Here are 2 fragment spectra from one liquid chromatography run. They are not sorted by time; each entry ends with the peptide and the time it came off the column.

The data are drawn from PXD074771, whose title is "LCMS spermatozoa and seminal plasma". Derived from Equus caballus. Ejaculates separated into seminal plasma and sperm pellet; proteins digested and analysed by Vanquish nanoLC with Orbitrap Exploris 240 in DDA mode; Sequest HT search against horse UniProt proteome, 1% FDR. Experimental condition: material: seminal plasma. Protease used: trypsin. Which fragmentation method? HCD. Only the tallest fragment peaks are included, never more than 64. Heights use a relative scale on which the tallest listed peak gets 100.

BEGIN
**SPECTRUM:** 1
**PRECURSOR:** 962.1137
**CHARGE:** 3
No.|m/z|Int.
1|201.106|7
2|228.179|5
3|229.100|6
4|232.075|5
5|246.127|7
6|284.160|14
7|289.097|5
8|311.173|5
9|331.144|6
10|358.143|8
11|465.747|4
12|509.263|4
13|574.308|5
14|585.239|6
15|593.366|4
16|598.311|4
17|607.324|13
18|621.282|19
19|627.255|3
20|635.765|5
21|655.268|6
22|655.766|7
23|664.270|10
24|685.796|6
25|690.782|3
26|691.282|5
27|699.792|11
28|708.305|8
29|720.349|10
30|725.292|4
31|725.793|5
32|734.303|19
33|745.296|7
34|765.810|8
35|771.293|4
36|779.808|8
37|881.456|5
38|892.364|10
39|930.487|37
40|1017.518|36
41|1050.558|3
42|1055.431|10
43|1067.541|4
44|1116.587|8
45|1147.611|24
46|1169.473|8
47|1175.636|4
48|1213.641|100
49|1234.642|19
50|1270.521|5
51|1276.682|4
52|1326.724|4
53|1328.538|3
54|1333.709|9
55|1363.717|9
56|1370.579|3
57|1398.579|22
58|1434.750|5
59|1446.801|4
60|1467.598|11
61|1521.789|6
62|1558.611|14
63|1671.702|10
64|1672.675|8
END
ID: PMEYSHFYNTGAC[Carbamidomethyl]IPVSPLVC[Carbamidomethyl]QWK
Reliability: near certain
Runners-up: none
Fragment ions: 1213.641 = y10+, 930.487 = y7+, 1017.518 = y8+, 1398.579 = b12+, 621.282 = y4+, 1558.611 = b13+, 284.160 = internal-PVS, 607.324 = y10++, 699.792 = b12++, 892.364 = b7+, 664.270 = b11++, 1671.702 = b14+, 1055.431 = b8+, 720.349 = y5+, 1169.473 = b9+, 1116.587 = y9+, 358.143 = b3+, 779.808 = b13++, 745.296 = b6+, 655.766 = b11-NH3++, 201.106 = a2+, 655.268 = b11-H2O++, 585.239 = b9++, 229.100 = b2+, 691.282 = b12-NH3++, 635.765 = b10++, 1270.521 = b10+, 232.075 = internal-AC[Carbamidomethyl], 289.097 = internal-C[Carbamidomethyl]Q, 771.293 = b13-NH3++, 593.366 = internal-PVSPLV, 465.747 = y7++, 509.263 = y8++, 1326.724 = y11+, 690.782 = b12-H2O++, 627.255 = b10-NH3++, 1370.579 = a12+
RT: 41.1 min

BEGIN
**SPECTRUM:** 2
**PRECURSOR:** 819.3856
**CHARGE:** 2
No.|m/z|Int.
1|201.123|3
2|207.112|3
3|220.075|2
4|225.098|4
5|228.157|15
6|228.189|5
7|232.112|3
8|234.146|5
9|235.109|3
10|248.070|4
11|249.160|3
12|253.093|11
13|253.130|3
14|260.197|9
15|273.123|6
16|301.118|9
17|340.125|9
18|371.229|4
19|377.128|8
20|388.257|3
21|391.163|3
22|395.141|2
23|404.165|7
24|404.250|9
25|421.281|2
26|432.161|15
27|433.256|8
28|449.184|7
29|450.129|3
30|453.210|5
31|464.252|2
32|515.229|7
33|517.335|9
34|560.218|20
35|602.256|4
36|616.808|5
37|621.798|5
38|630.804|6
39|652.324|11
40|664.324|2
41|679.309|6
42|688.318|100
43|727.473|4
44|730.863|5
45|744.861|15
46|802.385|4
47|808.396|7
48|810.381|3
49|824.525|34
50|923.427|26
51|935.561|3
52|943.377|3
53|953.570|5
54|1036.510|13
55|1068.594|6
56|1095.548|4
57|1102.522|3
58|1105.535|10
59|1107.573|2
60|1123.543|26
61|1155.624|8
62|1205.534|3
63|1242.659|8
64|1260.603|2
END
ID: YLRPYDDISHDLM
Reliability: near certain
Runners-up: none
Fragment ions: 688.318 = b11++, 1123.543 = b9+, 923.427 = b7+, 744.861 = b12++, 1036.510 = b8+, 253.093 = internal-HD, 1105.535 = b9-H2O+, 340.125 = internal-SHD, 433.256 = b3+, 515.229 = y4+, 808.396 = b6+, 630.804 = b10++, 679.309 = b11-H2O++, 621.798 = b10-H2O++, 453.210 = b7-H2O++, 1095.548 = a9+, 602.256 = y5+, 225.098 = internal-SH, 810.381 = precursor-H2O++, 249.160 = a2+, 201.123 = internal-IS, 1260.603 = b10+
RT: 36.7 min